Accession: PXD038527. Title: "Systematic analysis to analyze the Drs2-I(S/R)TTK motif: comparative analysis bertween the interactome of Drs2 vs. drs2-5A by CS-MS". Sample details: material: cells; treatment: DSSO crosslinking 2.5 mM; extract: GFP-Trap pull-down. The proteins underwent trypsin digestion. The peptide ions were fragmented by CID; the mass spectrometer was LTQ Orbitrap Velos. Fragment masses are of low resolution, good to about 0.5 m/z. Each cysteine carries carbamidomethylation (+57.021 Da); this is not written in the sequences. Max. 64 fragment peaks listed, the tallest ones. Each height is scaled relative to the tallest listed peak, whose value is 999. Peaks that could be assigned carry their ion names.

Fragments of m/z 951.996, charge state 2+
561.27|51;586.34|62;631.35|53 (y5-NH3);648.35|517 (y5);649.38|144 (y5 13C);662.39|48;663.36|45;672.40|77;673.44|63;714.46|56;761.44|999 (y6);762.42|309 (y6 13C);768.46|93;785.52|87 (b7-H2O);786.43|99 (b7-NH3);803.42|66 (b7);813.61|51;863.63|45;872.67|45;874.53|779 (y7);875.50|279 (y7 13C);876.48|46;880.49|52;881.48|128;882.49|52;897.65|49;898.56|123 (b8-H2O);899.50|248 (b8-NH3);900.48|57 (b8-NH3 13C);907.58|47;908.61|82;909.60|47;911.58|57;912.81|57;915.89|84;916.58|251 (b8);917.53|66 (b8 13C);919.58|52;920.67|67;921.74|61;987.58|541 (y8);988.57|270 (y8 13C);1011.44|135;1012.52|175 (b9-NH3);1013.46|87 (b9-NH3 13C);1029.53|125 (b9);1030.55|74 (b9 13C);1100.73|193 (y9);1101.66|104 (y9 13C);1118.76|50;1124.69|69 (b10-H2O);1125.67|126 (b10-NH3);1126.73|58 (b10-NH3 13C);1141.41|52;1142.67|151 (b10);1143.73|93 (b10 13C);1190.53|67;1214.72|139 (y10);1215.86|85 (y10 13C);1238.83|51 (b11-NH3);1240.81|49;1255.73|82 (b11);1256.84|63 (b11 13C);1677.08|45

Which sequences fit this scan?
LLSEDMNLLIINEETR
Confidence: 99%